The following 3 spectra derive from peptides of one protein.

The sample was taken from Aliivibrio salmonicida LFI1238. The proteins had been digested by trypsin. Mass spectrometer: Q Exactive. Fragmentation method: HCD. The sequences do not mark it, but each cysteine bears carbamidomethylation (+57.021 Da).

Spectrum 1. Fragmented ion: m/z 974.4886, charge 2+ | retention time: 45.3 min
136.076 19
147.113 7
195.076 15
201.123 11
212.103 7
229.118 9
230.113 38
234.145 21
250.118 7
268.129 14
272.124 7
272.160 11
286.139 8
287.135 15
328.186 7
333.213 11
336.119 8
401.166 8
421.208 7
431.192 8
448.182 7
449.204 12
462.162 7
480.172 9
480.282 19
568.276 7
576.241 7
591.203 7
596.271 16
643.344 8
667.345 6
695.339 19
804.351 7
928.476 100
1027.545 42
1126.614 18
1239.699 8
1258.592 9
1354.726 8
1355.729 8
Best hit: TQGSGYDLVVPSTYFVSK (high, 99%)
Fragment annotation: 928.476 (y8), 1027.545 (y9), 230.113 (b2), 234.145 (y2), 480.282 (y4), 695.339 (internal-PSTYFV), 136.076 (Y immonium), 1126.614 (y10), 596.271 (internal-PSTYF), 287.135 (b3), 268.129 (internal-PST-H2O), 449.204 (internal-GYDL), 201.123 (internal-DL-CO), 333.213 (y3), 229.118 (internal-DL), 1239.699 (y11), 1355.729 (y12 isotope), 643.344 (y5), 336.119 (internal-GYD), 286.139 (internal-PST), 1354.726 (y12), 431.192 (b5), 804.351 (b8-H2O), 328.186 (internal-DLV), 212.103 (b2-H2O), 576.241 (b6-H2O), 147.113 (y1)

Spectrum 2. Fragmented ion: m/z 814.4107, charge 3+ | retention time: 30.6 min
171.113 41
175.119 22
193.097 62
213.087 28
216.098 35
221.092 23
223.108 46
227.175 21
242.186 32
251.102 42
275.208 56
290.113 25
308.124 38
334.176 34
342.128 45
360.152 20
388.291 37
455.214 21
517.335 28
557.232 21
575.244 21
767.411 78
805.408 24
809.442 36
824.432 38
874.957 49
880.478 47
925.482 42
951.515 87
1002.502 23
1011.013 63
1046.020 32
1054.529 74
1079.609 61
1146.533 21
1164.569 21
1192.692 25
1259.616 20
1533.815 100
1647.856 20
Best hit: LGYSGNTTNPDEIKAAYEELKK (high, 99%)
Fragment annotation: 1533.815 (y13), 951.515 (y8), 767.411 (y13^2), 1054.529 (y19^2), 1011.013 (y18^2), 193.097 (internal-GY-CO), 1079.609 (y9), 275.208 (y2), 874.957 (y15^2), 880.478 (y7), 223.108 (internal-YS-CO), 342.128 (internal-PDE), 925.482 (y16^2), 251.102 (internal-YS), 171.113 (b2), 824.432 (y14^2), 308.124 (internal-GYS), 388.291 (y3), 809.442 (y6), 216.098 (internal-NT), 334.176 (b3), 242.186 (internal-IK), 1046.020 (y19-NH3^2), 213.087 (internal-PD), 517.335 (y4), 1192.692 (y10), 290.113 (internal-GYS-H2O), 221.092 (internal-GY), 1002.502 (y18-NH3^2), 455.214 (internal-PDEI), 1164.569 (y21^2), 575.244 (b6-NH3), 1647.856 (y14), 360.152 (internal-SGNT)

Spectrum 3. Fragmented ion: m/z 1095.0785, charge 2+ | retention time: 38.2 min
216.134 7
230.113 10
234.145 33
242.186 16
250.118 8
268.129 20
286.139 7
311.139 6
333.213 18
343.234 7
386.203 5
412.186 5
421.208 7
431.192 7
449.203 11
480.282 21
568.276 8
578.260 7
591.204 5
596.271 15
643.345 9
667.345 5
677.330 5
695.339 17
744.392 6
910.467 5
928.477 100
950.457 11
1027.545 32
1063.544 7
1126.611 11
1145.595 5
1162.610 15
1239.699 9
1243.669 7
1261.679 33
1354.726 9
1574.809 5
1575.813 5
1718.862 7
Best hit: LKTQGSGYDLVVPSTYFVSK (high, 99%)
Fragment annotation: 928.477 (y8), 1261.679 (b12), 234.145 (y2), 1027.545 (y9), 480.282 (y4), 268.129 (internal-PST-H2O), 333.213 (y3), 695.339 (internal-PSTYFV), 242.186 (b2), 1162.610 (b11), 596.271 (internal-PSTYF), 950.457 (b9), 1126.611 (y10), 449.203 (internal-GYDL), 230.113 (internal-TQ), 643.345 (y5), 1354.726 (y12), 1239.699 (y11), 286.139 (internal-PST), 1243.669 (b12-H2O), 216.134 (y2-H2O), 1718.862 (y16), 343.234 (b3), 1063.544 (b10), 744.392 (y6), 311.139 (internal-YF), 910.467 (y8-H2O), 1575.813 (y14 isotope), 412.186 (internal-TYF), 1574.809 (y14)

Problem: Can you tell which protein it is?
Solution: Putrescine-binding periplasmic protein (potD, B6ELV1).

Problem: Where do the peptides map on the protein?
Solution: LKTQGSGYDLVVPSTYFVSK (69-88), TQGSGYDLVVPSTYFVSK (71-88), LGYSGNTTNPDEIKAAYEELKK (179-200).

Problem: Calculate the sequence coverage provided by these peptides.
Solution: In residues: 42 of 347, or 12%.